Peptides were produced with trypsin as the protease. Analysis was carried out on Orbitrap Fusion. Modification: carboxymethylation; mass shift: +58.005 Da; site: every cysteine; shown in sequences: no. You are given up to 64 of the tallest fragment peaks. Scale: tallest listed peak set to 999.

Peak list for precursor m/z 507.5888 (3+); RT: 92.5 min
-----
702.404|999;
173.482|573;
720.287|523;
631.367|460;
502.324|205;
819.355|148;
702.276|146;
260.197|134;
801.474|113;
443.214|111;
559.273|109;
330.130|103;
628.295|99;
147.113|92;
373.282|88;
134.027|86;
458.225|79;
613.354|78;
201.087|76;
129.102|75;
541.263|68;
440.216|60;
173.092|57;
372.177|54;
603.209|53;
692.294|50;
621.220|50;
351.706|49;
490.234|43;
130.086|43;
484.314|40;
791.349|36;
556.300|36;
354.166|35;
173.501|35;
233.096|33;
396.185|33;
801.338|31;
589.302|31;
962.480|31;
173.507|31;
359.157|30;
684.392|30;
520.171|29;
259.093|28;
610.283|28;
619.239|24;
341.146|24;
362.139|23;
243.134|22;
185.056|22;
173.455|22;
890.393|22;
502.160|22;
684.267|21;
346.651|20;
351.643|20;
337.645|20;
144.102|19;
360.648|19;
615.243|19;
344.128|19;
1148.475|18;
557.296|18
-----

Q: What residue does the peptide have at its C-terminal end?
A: K, lysine.

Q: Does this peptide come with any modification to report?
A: The answer is no.

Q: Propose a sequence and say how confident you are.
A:
  DDKVTCVAEELLK (very strong, 99%)

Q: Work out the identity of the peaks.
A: 129.102 -> y1-H2O; 130.086 -> y1-NH3; 147.113 -> y1; 173.092 -> internal AE-CO; 201.087 -> internal AE; 243.134 -> internal EL; 259.093 -> internal EE; 260.197 -> y2; 330.130 -> internal AEE; 341.146 -> b3-H2O; 344.128 -> internal VTC-H2O; 351.643 -> b6-H2O 2+; 351.706 -> y6 2+; 354.166 -> internal EEL-H2O; 359.157 -> b3; 360.648 -> b6 2+; 362.139 -> internal VTC; 372.177 -> internal EEL; 373.282 -> y3; 440.216 -> b4-H2O; 443.214 -> internal AEEL; 458.225 -> b4; 484.314 -> y4-H2O; 490.234 -> internal KVTC; 502.324 -> y4; 541.263 -> b5-H2O; 559.273 -> b5; 613.354 -> y5-H2O; 631.367 -> y5; 684.392 -> y6-H2O; 692.294 -> a6; 702.276 -> b6-H2O; 702.404 -> y6; 720.287 -> b6; 801.474 -> y7; 819.355 -> b7; 890.393 -> b8; 962.480 -> y8; 1148.475 -> b10

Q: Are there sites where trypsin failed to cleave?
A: Yes: after K3 (1 in all).

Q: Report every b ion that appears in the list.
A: b3, b4, b5, b6, b7, b8 and b10.

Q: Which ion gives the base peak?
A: The m/z 702.404 peak is y6, meaning the last 6 residues (AEELLK), charge 1+.